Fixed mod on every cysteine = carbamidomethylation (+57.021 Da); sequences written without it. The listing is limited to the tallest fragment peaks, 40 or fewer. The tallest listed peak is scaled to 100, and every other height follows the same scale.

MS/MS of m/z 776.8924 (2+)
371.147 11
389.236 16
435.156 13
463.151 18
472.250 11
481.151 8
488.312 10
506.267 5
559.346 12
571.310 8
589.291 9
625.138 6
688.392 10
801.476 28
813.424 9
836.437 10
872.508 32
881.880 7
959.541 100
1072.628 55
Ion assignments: 389.24 = y(3) | 488.31 = y(4) | 559.35 = y(5) | 688.39 = y(6) | 801.48 = y(7) | 872.51 = y(8) | 959.54 = y(9) | 1072.63 = y(10) | 481.15 = b(4) | 463.15 = b(4)-18
Match: DDSYLSALEAVLEK (99%)
PTMs: none
Elemental formula: C68H109N15O26
Calculated mass: 1551.7668 Da
Precursor mass error: +2.2 ppm
Matched intensity: 76%
Cleavages seen: 8 of 13
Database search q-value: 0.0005
Residues whose order the peaks leave open: D1-Y4, L12-K14

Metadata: Organism of origin: Arabidopsis thaliana. Experimental condition: material: rosette leaf, StrepTactin affinity eluate. Digestion protease: trypsin. The peptides were measured on Q Exactive.